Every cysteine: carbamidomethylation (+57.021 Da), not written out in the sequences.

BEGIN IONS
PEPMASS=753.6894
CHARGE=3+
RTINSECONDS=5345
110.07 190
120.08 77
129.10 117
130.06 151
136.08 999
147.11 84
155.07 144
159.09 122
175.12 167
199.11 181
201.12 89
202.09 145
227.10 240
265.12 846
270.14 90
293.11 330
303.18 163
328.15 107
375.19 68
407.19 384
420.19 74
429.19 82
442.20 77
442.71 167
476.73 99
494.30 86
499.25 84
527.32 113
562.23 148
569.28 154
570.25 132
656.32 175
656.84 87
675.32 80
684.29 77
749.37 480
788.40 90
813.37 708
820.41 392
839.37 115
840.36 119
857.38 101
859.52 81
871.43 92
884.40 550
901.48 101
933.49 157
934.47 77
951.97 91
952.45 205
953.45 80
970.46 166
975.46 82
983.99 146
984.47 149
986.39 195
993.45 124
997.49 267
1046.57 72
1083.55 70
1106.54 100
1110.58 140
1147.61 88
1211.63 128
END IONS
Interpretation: YEPETNQWTLIAPM[Oxidation]HEQR
Certainty: 0.99
Also possible: none close
Modifications: oxidation on M14
Mass error: +1.7 ppm
Cleavages seen: 10 of 17
From protein: Kelch-like protein 10 (KLHL10, Q6JEL2)
Taxon: Homo sapiens
Measured neutral mass: 2258.046 Da
Order taken from the database: Y1-E2, P3-T5, N6-W8, P13-M14, H15-E16
Peak identities: y_1+ at 175.12, y_2+ at 303.18, y_4+ at 569.28, y_6+ at 813.37, y_6++ at 407.19, y_7+ at 884.40, y_7++ at 442.71, y_8+ at 997.49, y_8++ at 499.25, y_9+ at 1110.58, y_10+ at 1211.63, y_13++ at 820.41, y_16++ at 983.99, y_16+++ at 656.32, b_2+ at 293.11, y_6-CH4SO+ at 749.37, y_6-CH4SO++ at 375.19, y_8-CH4SO+ at 933.49, y_9-CH4SO+ at 1046.57, y_16-NH3++ at 975.46, a_2+ at 265.12, internal EP-CO at 199.11, internal EP at 227.10, internal PET at 328.15, internal NQW at 429.19, internal PETN at 442.20, imm(H) at 110.07, imm(Y) at 136.08, imm(W) at 159.09

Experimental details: The sample under study is from Homo sapiens. Sample conditions: material: ejaculated spermatozoa. The protein sample was treated with trypsin for digestion. Dissociation method: HCD.